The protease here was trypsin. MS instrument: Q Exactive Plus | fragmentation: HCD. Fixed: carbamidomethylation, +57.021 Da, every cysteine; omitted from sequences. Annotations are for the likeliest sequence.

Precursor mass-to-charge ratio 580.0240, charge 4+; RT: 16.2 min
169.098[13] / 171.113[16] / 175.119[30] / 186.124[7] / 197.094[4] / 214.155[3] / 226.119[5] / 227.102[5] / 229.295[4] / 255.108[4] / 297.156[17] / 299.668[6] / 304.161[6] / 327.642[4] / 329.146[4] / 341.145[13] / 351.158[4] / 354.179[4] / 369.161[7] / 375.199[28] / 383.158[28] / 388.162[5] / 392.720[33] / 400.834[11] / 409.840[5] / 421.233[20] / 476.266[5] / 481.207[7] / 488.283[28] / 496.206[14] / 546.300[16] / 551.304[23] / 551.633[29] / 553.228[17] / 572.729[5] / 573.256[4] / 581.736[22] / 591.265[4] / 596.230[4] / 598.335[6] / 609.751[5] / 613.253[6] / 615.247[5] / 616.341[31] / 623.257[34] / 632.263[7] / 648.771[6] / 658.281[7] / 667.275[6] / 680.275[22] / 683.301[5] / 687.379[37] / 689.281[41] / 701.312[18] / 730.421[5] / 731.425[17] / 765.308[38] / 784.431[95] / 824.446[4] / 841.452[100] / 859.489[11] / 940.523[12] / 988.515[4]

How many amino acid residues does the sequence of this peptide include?
The peptide is 22 residues long.

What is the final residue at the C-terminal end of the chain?
Arginine, R.

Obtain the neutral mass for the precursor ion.
Taking the proton mass 1.00728 off the m/z and then multiplying by 4 gives 2316.067 Da.

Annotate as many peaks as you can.
y1 175.119
y2 304.161
y3 375.199
y4 488.283
y5 616.341
y6 687.379
y7 784.431
y7^2 392.720
y8 841.452
y8^2 421.233
y9 940.523
b7 765.308
b7^2 383.158
b9^2 496.206
b10^2 553.228
b11^2 581.736
b11^3 388.162
b12^2 632.263
b13^2 689.281
y5-H2O 598.335
y5-H2O^2 299.668
b6-CH4SO 573.256
b7-CH4SO 701.312
b11-H2O^2 572.729
b12-H2O^2 623.257
b13-H2O^2 680.275
int(PA) 169.098
int(QP) 226.119
int(PE) 227.102
int(PAQ) 297.156
int(PEN) 341.145
int(GPAQ) 354.179
int(PENGTN) 613.253

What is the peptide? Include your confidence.
HM[+15.9949]TGHGQPENGTNVGPAQIAER - 99%

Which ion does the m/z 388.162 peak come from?
m/z 388.162 = b11^3; the first 11 residues (HMTGHGQPENG), charge 3+.